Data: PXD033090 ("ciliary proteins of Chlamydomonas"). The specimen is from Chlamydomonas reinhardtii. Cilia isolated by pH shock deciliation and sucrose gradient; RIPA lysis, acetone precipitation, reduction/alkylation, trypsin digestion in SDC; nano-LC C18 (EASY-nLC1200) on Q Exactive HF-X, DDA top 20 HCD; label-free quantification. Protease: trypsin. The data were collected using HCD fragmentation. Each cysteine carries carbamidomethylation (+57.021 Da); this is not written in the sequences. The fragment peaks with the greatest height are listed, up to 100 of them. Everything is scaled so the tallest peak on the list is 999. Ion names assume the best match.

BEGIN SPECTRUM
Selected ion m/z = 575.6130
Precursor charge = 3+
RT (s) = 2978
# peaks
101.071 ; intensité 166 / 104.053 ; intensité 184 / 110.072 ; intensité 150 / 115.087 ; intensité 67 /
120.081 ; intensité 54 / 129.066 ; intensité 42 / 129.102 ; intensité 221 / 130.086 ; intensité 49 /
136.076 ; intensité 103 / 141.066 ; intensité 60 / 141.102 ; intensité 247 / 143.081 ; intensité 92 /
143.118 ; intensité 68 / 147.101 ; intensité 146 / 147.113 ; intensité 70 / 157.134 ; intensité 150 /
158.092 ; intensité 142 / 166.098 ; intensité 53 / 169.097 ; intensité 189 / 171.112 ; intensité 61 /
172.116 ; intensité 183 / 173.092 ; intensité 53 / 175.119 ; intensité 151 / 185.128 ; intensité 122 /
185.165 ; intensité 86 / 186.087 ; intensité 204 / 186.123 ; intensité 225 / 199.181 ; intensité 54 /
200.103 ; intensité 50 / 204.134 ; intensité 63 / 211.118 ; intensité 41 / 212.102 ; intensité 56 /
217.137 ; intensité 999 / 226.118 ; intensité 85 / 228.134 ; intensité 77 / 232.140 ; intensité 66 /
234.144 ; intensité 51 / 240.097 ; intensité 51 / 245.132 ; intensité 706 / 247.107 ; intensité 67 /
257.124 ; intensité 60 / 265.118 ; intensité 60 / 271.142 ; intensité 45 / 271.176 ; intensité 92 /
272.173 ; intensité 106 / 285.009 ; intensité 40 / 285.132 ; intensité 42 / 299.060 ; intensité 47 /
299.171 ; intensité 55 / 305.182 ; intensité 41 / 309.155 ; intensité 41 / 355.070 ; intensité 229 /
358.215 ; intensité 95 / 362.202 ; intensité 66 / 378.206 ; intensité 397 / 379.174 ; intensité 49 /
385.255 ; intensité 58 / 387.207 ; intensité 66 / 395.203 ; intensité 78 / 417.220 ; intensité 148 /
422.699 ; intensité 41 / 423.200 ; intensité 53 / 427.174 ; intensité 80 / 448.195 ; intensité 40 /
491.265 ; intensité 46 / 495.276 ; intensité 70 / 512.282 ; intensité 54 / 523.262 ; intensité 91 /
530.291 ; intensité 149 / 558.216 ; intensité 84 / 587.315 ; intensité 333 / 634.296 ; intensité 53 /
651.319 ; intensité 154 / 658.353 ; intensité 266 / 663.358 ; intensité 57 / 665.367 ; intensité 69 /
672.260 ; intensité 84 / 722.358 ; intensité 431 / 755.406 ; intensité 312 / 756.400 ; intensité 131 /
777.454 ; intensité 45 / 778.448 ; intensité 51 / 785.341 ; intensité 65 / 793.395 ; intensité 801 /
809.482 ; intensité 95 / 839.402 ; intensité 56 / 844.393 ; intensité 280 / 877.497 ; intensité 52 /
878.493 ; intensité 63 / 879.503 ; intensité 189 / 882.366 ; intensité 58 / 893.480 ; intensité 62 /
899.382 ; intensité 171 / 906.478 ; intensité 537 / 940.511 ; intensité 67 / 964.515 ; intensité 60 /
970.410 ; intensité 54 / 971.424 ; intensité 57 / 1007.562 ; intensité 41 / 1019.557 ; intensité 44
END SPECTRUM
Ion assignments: y_9^2+ 378.206 | y_7 587.315 | y_9 755.406 | y_8 658.353 | y_2-H2O 186.123 | y_1-H2O 129.102 | int GGA 186.087 | immonium M 104.053 | b_9 899.382 | immonium H 110.072 | y_6 530.291 | int GAP 226.118 | b_6 672.260 | b_5 558.216 | b_4 427.174 | int LGG 228.134 | y_1 147.113 | y_4 362.202 | b_7 785.341 | y_2 204.134 | b_2-H2O 141.066 | b_9-NH3 882.366 | int LGGA 299.171 | y_6-H2O 512.282 | b_10 970.410 | y_4-NH3^2+ 173.092 | y_1-NH3 130.086 | y_3 305.182
Leading candidate: SAMHMNLGGAPAGPAGTGK
Confidence: 99%
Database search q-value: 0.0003; Measured neutral mass: 1723.817 Da; Order not fixed by the main ion series: S1-H4, P14-A15